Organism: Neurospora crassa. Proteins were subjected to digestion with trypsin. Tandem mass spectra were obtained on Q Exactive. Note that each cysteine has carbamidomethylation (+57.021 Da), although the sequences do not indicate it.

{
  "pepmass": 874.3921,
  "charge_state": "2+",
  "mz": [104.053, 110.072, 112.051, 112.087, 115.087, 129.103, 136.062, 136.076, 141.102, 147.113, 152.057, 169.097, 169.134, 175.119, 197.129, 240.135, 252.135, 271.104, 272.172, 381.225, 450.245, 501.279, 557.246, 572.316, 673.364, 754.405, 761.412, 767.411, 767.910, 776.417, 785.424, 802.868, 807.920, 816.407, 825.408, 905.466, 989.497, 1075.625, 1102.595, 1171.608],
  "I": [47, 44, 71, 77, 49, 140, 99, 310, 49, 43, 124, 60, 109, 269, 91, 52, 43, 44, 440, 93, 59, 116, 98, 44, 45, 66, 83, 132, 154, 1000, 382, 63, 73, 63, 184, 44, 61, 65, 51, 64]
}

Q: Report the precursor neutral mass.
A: 1746.770 Da, from (m/z − 1.00728) × 2.

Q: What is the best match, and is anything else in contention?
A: [Acetyl]-S[Phospho]LRS[Phospho]LNTTTAPAASR
Estimated confidence: probable, 90%
Lower-ranked matches: none

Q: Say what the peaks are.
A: 112.087 Imm-R-NH3, 175.119 y1, 381.225 b3-H3PO4, 501.279 y5, 572.316 y6, 673.364 y7, 825.408 precursor-H3PO4++, 989.497 y10, 1102.595 y11, 1171.608 y12-H3PO4